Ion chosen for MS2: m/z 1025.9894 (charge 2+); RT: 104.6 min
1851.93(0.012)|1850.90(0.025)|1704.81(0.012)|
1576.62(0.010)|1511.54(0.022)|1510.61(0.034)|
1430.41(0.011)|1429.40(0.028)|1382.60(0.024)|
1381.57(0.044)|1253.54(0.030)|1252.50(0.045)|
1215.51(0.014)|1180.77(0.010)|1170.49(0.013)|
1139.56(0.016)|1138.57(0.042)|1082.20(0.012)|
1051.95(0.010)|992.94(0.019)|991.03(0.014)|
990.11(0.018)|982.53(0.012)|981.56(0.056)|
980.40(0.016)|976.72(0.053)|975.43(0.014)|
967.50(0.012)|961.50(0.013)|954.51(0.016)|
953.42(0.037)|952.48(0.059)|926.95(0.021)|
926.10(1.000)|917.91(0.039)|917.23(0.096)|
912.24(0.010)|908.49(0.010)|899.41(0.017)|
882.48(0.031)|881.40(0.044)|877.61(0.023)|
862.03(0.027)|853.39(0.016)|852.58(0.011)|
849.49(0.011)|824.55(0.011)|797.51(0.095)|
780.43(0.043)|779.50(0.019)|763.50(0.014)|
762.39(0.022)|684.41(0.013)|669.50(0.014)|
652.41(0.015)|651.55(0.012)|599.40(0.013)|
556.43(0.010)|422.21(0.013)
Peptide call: VTPGWEENWAGC[Carbamidomethyl]LEFKK
Match confidence: confident
Mods: carbamidomethylation on C12
Chemical formula: C94H135N23O27S
Theoretical neutral mass: 2049.9618 Da
Matched intensity: 67%
Cleavages seen: 9 of 16
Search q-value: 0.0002
Observed mass: 2049.964 Da
Labelled peaks: 422.21 is y3, 877.61 is y14^2, 881.40 is y7, 882.48 is y7 M+1, 917.23 is y15-H2O^2 or y15-NH3^2, 926.10 is y15^2, 952.48 is y8, 953.42 is y8 M+1, 1138.57 is y9, 1139.56 is y9 M+1, 1170.49 is b10, 1252.50 is y10, 1253.54 is y10 M+1, 1381.57 is y11, 1382.60 is y11 M+1, 1510.61 is y12, 1511.54 is y12 M+1, 1850.90 is y15, 1851.93 is y15 M+1

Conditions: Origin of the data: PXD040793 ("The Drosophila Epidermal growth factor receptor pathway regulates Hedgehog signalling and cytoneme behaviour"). The sample is from Drosophila melanogaster. Recorded for this sample: material: whole larvae; genotype: act-Gal4, Gal80ts > UAS-Ihog-RFP; treatment: RFP-Trap pull-down of Ihog-RFP; time: 18 h transgene expression; extract: RFP-Trap immunoprecipitate. Proteins were proteolysed with trypsin. Peptides were fragmented with CID and the spectra were recorded on LTQ Orbitrap Velos. MS2 resolution: low (0.5 m/z tolerance).